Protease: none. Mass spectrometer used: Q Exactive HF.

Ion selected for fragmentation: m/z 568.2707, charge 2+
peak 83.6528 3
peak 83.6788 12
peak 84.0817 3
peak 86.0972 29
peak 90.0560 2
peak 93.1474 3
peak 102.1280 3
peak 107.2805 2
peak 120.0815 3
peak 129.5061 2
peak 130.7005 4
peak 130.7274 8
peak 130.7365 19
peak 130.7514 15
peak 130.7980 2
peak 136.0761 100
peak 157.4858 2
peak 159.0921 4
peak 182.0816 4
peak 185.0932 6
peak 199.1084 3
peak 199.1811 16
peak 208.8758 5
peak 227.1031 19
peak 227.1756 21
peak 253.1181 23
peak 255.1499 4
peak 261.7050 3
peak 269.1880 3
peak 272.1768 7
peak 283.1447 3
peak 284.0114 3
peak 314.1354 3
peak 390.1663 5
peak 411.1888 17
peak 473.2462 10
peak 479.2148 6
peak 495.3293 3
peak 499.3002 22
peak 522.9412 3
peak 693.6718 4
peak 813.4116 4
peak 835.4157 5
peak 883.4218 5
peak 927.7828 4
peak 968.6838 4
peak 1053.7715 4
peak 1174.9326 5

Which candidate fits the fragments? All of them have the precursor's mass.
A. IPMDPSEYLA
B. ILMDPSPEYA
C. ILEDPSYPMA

Pick B, ILMDPSPEYA. Matched b and y ions per candidate: 1 for A, 6 for B and 2 for C.

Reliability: 99%
Fragment ions: 86.0972 = Imm-L/I, 90.0560 = y1, 136.0761 = Imm-Y, 185.0932 = internal PS, 199.1084 = internal PE-CO, 199.1811 = a2, 227.1031 = internal PE, 227.1756 = b2, 253.1181 = y2, 314.1354 = internal SPE, 390.1663 = internal PEY, 411.1888 = internal PSPE, 473.2462 = b4, 479.2148 = y4, 883.4218 = b8